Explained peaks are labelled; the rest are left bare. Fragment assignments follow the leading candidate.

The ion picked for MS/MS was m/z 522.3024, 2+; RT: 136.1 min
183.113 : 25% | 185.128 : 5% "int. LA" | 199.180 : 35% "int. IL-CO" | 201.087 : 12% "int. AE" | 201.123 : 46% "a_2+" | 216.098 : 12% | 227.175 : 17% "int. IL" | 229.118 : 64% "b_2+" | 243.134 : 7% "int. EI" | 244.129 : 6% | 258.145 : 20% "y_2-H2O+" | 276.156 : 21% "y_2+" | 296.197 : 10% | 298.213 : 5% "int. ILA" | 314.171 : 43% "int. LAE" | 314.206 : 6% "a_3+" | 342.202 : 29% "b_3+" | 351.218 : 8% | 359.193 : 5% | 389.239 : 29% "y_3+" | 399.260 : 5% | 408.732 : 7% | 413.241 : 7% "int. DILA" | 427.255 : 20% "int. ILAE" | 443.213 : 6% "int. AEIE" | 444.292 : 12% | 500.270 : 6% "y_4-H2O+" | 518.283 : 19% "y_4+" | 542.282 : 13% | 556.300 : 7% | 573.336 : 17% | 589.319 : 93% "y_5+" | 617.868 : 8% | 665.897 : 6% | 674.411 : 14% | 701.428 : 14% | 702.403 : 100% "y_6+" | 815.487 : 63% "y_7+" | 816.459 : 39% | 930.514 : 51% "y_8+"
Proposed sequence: LDILAEIEK
Confidence in the match: 0.99
Modified residues: none
Chemical formula: C47H82N10O16
Error: -0.7 ppm
Explained intensity: 77%
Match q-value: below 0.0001
Protein match: fructose-bisphosphate aldolase (fbaA, Q8KDJ7)
Location: 207-215
Species: Chlorobaculum tepidum
Neutral mass: 1042.590 Da
Stretches of unproven order: E8-K9

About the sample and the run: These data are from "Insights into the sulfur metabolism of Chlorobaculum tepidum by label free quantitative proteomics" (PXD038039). Species sampled: Chlorobaculum tepidum TLS. Conditions of this sample: material: whole cell lysate; time: 40 hours post incubation. Cleavage enzyme: trypsin. Which fragmentation method? HCD.